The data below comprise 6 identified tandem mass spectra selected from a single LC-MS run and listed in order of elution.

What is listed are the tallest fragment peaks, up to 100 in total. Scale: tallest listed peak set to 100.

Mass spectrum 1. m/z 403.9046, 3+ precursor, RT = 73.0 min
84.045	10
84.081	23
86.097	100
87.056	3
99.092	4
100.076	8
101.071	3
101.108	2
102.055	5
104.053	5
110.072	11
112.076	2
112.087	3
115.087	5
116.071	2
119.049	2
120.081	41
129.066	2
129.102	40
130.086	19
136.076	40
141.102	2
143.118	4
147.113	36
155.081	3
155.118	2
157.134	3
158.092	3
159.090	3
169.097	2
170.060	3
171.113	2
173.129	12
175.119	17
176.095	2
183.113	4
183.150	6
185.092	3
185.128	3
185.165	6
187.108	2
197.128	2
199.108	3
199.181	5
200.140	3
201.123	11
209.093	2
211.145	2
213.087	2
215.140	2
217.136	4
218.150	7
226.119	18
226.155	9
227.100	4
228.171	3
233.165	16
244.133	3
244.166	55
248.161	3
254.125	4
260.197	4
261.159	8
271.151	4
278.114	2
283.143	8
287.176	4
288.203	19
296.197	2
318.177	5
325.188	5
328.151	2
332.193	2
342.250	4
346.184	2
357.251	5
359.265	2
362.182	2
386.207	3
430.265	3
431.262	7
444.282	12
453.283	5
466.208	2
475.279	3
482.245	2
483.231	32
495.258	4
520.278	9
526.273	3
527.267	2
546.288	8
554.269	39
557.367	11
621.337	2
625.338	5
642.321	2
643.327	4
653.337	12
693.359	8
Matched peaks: y1 +K (147.113); y2 +P (244.166); y3 +L (357.251); y4 +S (444.282); y5 +L (557.367); b2 +NR (271.151); b4 +PD (483.231); b5 +A (554.269); b6 +V (653.337); y1-H2O (129.102); y1-NH3 (130.086); y2-H2O (226.155); b2-NH3 (254.125); b3-NH3²⁺ (176.095); b4-NH3 (466.208); a1 (87.056); a5 (526.273); a6 (625.338); Imm-K-NH3 (84.081); Imm-L/I (86.097); Imm-K (101.108); Imm-R-NH3 (112.087)
Rank 1: NRPDAVLSLPK [0.99]
Molecular formula: C53H92N16O16
Species: Caenorhabditis elegans
Stretches of unproven order: N1-R2, P3-D4

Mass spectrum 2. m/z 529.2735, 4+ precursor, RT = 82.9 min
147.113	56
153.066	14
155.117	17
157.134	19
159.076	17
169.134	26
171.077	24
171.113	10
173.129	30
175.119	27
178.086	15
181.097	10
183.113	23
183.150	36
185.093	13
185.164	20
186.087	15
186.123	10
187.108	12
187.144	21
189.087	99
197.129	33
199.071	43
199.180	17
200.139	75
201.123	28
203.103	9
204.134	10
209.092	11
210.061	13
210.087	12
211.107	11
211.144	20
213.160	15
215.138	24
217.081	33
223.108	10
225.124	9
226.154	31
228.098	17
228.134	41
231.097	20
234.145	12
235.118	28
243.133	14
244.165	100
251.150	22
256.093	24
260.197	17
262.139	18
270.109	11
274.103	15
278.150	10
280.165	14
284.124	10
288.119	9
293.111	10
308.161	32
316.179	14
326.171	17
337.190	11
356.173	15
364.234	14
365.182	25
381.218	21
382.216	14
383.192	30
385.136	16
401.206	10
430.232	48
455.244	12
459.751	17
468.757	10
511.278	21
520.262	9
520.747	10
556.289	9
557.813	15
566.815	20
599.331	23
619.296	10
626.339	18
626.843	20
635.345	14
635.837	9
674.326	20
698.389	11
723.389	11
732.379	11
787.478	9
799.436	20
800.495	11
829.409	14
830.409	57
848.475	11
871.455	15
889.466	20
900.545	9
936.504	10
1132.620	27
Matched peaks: y1 +K (147.113); y2 +P (244.165); y3 +H (381.218); y5 +AF (599.331); y6 +V (698.389); y7 +T (799.436); y8 +H (936.504); y8²⁺ (468.757); y10 +PV (1132.620); y10²⁺ (566.815); y11²⁺ +H (635.345); b2 +DT (217.081); y2-H2O (226.154); y8-H2O²⁺ (459.751); y10-H2O²⁺ (557.813); y11-H2O²⁺ (626.339); y11-NH3²⁺ (626.843); b2-H2O (199.071); a2 (189.087); int TDG-H2O (256.093); int GTE-H2O (270.109); int TDG (274.103); int GTE (288.119); int AFH (356.173); int LIH (364.234)
Rank 1: DTDGTELIHPVHTVAFHPK [0.99]
Molecular formula: C95H144N26O29
Species: Caenorhabditis elegans
Stretches of unproven order: D1-T2, D3-I8, P10-V11, A15-F16

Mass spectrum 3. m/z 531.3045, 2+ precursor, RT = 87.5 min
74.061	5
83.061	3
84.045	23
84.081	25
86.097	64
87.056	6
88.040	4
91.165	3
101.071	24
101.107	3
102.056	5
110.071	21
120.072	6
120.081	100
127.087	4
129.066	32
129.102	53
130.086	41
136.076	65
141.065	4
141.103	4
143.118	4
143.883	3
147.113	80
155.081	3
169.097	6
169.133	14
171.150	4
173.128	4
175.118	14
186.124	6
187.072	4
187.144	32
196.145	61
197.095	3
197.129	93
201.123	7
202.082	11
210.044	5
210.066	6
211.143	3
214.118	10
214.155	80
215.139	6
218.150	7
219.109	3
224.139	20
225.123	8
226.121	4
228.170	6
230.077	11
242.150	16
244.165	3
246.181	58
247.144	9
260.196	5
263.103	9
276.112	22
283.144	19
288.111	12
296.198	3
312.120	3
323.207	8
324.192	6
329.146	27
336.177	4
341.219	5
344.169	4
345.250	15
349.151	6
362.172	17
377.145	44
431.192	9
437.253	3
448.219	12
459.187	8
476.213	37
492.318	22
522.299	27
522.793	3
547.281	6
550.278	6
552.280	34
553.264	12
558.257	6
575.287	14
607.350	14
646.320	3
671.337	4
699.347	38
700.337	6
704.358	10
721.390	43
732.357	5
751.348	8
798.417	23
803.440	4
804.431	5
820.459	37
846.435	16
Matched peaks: y1 +K (147.113); y2 +V (246.181); y3 +V (345.250); y4 +F (492.318); y5 +D (607.350); y6 +N (721.390); y7 +V (820.459); b2 +QI (242.150); b3 +V (341.219); y1-H2O (129.102); y1-NH3 (130.086); y2-H2O (228.170); y6-NH3 (704.358); b2-H2O (224.139); b2-NH3 (225.123); b3-H2O (323.207); b3-NH3 (324.192); b4-H2O (437.253); b5-H2O (552.280); b5-NH3 (553.264); b6-H2O (699.347); b6-NH3 (700.337); b7-H2O (798.417); a1 (101.071); a2 (214.155); prec-H2O²⁺ (522.299); prec-NH3²⁺ (522.793); int VN-CO (186.124); int ND-CO (202.082); int VN (214.118); int ND (230.077); int FV (247.144); int DF (263.103); int VND (329.146); int DFV (362.172); int NDF (377.145); int VNDF (476.213); Imm-Q-NH3 (84.045); Imm-K-NH3 (84.081); Imm-L/I (86.097); Imm-N (87.056); Imm-D (88.040); Imm-K (101.107); Imm-F (120.081)
Rank 1: QIVNDFVVK [0.99]
Molecular formula: C49H80N12O14
Species: Caenorhabditis elegans
Stretches of unproven order: Q1-I2

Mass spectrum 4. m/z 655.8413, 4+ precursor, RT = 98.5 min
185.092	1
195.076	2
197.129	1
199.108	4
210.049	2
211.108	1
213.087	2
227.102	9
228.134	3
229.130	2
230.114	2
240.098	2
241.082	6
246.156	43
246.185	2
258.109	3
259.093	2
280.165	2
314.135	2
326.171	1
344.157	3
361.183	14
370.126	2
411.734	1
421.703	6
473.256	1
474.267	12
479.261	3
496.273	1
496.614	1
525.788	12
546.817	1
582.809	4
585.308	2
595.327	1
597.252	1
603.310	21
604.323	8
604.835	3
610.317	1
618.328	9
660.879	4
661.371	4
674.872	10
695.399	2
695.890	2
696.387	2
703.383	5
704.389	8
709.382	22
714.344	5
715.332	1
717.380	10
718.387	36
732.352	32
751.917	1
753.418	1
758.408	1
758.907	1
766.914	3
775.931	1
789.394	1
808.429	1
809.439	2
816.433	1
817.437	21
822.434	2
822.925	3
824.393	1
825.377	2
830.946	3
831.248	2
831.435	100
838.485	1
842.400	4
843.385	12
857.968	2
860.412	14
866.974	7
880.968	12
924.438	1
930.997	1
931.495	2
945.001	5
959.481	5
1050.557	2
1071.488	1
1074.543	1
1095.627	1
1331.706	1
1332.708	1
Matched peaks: y2 +AR (246.156); y3 +D (361.183); y4 +I (474.267); y5 +E (603.310); y6 +E (732.352); y7 +Q (860.412); y8 +V (959.481); b7 (838.485); b7³⁺ (280.165); b9²⁺ +PD (525.788); b10²⁺ +N (582.809); b11²⁺ +A (618.328); b12²⁺ +L (674.872); b13²⁺ +S (718.387); b13³⁺ (479.261); b14²⁺ +P (766.914); b15²⁺ +E (831.435); b16²⁺ +V (880.968); b17²⁺ +Q (945.001); y2-NH3 (229.130); y3-NH3 (344.157); y6-H2O (714.344); y6-NH3 (715.332); y7-H2O (842.400); y7-NH3 (843.385); y7-H2O²⁺ (421.703); y9-NH3 (1071.488); b2-H2O (211.108); b12-NH3 (1331.706); b13-H2O²⁺ (709.382); b15-H2O²⁺ (822.434); b15-NH3²⁺ (822.925); int SP (185.092); int PE-CO (199.108); int PD (213.087); int PE (227.102); int VQ (228.134); int QE-CO (230.114); int QE-H2O (240.098); int EE-H2O (241.082); int QE (258.109); int EE (259.093); int SPE (314.135); int PEV (326.171); b12-NH3 13C (1332.708)
Rank 1: LDSLRPRPDNALSPEVQEEIDAR [0.99]
Molecular formula: C110H182N34O40
Species: Caenorhabditis elegans
Stretches of unproven order: L1-R7, P8-D9, A22-R23

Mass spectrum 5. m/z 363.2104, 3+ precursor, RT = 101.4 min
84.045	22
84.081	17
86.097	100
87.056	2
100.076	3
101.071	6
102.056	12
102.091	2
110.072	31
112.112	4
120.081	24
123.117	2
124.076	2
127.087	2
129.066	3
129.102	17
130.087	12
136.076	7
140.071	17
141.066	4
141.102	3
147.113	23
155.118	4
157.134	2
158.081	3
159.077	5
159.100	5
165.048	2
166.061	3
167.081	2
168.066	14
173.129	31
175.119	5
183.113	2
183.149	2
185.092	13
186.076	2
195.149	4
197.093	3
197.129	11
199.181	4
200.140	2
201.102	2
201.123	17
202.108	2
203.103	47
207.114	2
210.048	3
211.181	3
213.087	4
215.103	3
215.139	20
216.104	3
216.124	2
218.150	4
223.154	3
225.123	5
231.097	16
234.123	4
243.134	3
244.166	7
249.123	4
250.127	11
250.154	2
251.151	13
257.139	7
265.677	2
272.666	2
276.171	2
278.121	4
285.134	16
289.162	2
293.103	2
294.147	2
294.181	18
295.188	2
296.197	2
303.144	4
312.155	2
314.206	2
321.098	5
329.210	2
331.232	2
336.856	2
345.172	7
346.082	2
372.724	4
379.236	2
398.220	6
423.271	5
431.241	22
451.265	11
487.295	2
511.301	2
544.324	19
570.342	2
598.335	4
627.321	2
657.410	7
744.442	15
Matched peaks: y1 +K (147.113); y2 +F (294.181); y3 +H (431.241); y3²⁺ (216.124); y4 +L (544.324); y4²⁺ (272.666); y5 +I (657.410); y5²⁺ (329.210); y6 +S (744.442); y6²⁺ (372.724); b2 +TE (231.097); y1-H2O (129.102); y1-NH3 (130.087); y2-H2O (276.171); b2-H2O (213.087); a2 (203.103); int LS-CO (173.129); int LS-H2O (183.113); int LS (201.123); int EL-CO (215.139); int LH-CO (223.154); int EL-H2O (225.123); int EL (243.134); int LH (251.151); int HF-CO (257.139); int HF (285.134); int LSI-H2O (296.197); int LSI (314.206); int LHF (398.220); int SILH (451.265); int ILHF (511.301); Imm-E-H2O (84.045); Imm-K-NH3 (84.081); Imm-L/I (86.097); Imm-E (102.056); Imm-H (110.072); Imm-F (120.081)
Rank 1: TELSILHFK [0.99]
Molecular formula: C51H82N12O14
Stretches of unproven order: T1-E2

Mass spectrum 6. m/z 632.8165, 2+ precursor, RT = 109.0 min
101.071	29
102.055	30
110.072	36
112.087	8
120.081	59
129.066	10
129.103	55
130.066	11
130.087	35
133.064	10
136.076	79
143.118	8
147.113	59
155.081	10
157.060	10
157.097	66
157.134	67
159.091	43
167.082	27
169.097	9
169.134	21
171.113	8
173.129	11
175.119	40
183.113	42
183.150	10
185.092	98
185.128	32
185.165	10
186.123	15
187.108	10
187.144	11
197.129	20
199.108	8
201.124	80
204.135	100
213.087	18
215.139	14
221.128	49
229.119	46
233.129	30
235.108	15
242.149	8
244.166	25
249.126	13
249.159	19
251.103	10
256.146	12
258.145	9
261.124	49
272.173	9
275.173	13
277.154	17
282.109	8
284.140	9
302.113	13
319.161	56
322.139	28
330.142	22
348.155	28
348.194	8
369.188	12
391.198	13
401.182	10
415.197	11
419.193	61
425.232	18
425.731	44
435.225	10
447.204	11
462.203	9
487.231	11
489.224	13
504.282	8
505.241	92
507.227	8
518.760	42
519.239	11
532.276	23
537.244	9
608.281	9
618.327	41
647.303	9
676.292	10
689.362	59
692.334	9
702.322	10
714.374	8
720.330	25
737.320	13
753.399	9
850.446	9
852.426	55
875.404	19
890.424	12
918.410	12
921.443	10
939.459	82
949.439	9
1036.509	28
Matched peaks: y1 +K (147.113); y2 +G (204.135); y3 +D (319.161); y4 +W (505.241); y5 +I (618.327); y6 +A (689.362); y7 +Y (852.426); y8 +S (939.459); y9 +P (1036.509); y9²⁺ (518.760); b2 +LD (229.119); b6 (647.303); y1-H2O (129.103); y1-NH3 (130.087); y2-H2O (186.123); y2-NH3 (187.108); y4-H2O (487.231); y8-H2O (921.443); a2 (201.124); int SYA (322.139); int PSY-H2O (330.142); int PSY (348.155); int YAI (348.194); int IWD (415.197); int PSYA (419.193); int SYAI (435.225); int PSYAI (532.276); Imm-Y (136.076); Imm-W (159.091)
Rank 1: LDPSYAIWDGK [0.99]
Molecular formula: C59H85N13O18
Species: Caenorhabditis elegans
Stretches of unproven order: L1-D2

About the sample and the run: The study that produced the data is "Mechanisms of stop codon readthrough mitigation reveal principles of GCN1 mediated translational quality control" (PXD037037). Species in the dataset: Caenorhabditis elegans and Homo sapiens. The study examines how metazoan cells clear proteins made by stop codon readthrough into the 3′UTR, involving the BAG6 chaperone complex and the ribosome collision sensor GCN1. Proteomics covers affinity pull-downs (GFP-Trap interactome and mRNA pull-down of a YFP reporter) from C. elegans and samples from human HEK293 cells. Enzymatic digestion was performed using trypsin. Mass spectrometer: Q Exactive HF. Fragmentation method: HCD.